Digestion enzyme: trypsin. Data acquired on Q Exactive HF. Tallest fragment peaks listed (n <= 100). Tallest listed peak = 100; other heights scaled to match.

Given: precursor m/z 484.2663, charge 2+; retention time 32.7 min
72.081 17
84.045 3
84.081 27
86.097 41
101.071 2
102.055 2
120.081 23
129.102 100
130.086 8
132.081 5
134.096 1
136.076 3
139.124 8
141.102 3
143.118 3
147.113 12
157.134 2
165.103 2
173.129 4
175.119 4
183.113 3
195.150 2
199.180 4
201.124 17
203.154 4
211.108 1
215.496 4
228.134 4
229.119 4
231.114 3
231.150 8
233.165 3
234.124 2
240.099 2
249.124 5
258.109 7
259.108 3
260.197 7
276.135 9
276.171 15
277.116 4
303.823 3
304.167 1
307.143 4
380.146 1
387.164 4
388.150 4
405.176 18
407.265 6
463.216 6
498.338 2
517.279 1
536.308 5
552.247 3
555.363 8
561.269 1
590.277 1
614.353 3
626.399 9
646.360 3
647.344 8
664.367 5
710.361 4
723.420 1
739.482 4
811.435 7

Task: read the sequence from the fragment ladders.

Charge 2+ and m/z 484.2663 put the neutral mass of the precursor at 966.518 Da.

The y-ion series, read from the C-terminus, with a start of 19.018 (water plus a proton):
y1 147.113: +128.095 = K
y2 260.197: +113.084 = L/I
y3 407.265: +147.068 = F
y4 536.308: +129.043 = E
y5 664.367: +128.059 = Q
y6 811.435: +147.068 = F
The last y ion falls 156.09 short of MH+, which corresponds to V with the terminal +57.02

Reading from the N-terminal end, the b series starts at a proton (1.007):
b2 304.167: +303.160 = a gap that fits F + R (order open)
b4 561.269: +257.102 = a gap that fits A + W, or C(+57.02) + P, or E + Q (order open)
MH+ - H2O - last b ion: 388.25 = a gap that this step does not resolve

Assigned peptide (cam)-VFQEFIK, theoretical mass 966.517 Da. The ladders do not distinguish L from I.

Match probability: 0.85
What each peak is: 129.102: a1+, 86.097: imm. L/I, 84.081: imm. K-NH3, 120.081: imm. F, 405.176: int(FQE), 72.081: imm. V, 276.171: a2+, 147.113: y1+, 276.135: int(FQ), 130.086: y1-NH3+, 647.344: y5-NH3+, 260.197: y2+, 811.435: y6+, 258.109: int(QE), 407.265: y3+, 536.308: y4+, 664.367: y5+, 387.164: int(FQE-H2O), 552.247: int(FQEF), 646.360: y5-H2O+, 84.045: imm. E-H2O, 101.071: imm. Q, 240.099: int(QE-H2O), 102.055: imm. E, 561.269: b4+, 304.167: b2+